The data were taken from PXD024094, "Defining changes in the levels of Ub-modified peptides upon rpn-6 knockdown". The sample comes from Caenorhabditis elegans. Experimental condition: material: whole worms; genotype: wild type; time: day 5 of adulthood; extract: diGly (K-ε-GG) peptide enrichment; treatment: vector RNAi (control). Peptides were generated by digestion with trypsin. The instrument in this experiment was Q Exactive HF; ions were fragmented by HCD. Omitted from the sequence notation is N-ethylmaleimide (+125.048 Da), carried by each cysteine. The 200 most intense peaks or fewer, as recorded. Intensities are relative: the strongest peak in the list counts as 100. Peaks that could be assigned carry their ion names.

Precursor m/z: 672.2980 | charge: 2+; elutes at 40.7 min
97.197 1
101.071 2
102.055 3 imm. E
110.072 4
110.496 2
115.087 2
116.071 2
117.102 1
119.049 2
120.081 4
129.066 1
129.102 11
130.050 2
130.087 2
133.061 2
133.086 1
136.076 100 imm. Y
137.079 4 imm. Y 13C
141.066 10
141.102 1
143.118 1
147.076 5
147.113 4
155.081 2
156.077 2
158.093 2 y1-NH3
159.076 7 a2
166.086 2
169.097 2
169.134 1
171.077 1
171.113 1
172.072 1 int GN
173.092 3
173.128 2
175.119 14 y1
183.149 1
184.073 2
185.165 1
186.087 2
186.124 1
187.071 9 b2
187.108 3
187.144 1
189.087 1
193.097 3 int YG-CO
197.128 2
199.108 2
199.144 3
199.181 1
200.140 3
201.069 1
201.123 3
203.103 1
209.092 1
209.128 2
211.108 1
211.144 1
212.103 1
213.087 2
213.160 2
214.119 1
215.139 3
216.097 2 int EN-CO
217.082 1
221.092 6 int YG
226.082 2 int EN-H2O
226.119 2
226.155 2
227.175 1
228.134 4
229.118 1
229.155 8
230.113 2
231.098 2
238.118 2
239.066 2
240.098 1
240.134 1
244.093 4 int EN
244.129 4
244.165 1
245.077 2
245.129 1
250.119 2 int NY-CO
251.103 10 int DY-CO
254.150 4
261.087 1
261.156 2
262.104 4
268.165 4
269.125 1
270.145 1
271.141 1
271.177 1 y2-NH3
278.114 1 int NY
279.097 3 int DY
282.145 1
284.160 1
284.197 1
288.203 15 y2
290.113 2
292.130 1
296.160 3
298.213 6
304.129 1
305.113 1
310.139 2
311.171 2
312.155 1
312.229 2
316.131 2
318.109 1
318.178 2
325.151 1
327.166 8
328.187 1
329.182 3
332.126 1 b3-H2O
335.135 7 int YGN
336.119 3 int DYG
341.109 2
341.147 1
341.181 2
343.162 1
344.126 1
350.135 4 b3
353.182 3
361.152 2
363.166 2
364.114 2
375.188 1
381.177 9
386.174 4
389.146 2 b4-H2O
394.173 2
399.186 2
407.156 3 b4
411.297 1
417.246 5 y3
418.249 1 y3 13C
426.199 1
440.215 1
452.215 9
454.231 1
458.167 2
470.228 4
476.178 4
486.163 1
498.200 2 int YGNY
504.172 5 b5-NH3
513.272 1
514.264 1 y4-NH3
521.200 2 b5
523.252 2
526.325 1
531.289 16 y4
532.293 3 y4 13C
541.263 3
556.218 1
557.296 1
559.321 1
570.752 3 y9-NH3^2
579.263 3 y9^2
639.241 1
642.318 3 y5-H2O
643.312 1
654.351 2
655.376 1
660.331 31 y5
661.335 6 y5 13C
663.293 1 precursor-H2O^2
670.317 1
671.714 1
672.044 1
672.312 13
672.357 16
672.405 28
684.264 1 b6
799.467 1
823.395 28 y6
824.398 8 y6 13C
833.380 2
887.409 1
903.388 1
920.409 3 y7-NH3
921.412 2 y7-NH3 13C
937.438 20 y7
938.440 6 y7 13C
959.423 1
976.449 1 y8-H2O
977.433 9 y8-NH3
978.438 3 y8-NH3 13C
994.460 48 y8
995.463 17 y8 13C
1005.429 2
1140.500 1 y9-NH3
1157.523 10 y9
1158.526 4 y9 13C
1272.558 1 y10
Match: ADYGNYENEIR
Est. probability: 0.99
Elemental formula: C57H82N16O22; Calculated monoisotopic mass: 1342.5790 Da; Intensity explained: 55%; Cleavages seen: 10 of 10; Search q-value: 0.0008; Taxon: Caenorhabditis elegans; Specificity: one end was not made by the enzyme